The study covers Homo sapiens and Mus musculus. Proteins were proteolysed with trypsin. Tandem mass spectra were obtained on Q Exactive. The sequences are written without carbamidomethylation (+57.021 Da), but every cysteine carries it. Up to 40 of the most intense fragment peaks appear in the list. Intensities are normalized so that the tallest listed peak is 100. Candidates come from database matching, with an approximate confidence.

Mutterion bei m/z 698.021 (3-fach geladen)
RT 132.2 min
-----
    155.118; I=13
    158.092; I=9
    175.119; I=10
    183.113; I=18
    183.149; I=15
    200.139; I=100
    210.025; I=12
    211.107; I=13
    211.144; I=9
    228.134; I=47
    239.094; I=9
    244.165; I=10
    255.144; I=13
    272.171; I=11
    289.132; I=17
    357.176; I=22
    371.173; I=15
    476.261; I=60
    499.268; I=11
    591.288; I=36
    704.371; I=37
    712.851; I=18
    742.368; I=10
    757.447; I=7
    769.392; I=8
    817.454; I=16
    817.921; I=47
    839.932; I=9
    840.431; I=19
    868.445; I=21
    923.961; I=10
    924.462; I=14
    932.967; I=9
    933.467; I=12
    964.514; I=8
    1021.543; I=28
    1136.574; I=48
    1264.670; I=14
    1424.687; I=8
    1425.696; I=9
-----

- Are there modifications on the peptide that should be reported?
  Yes, this peptide has deamidation on N9.

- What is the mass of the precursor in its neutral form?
  2091.041 Da, the result of (m/z minus 1.00728) times 3.

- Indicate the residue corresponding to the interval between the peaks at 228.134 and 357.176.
  Taking the difference yields 129.042, in agreement with glutamate (E), residue mass 129.043.

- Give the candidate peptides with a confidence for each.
  NLETPLCKN[+0.9840]GFLLDGFPR
Confidence: 0.99

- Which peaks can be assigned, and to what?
  158.09 y1-NH3; 175.12 y1; 183.15 internal PL-CO; 200.14 a2; 211.11 b2-NH3; 211.14 internal PL; 228.13 b2; 255.14 y2-NH3; 272.17 y2; 289.13 internal CK; 357.18 b3; 371.17 internal PLC; 476.26 y4; 499.27 internal PLCK; 591.29 y5; 704.37 y6; 712.85 y12++; 769.39 y13++; 817.45 y7; 817.92 y14++; 868.45 y15++; 923.96 y16-H2O++; 924.46 y16-H2O++ isotope; 932.97 y16++; 933.47 y16++ isotope; 964.51 y8; 1021.54 y9; 1136.57 y10; 1264.67 y11; 1424.69 y12; 1425.70 y12 isotope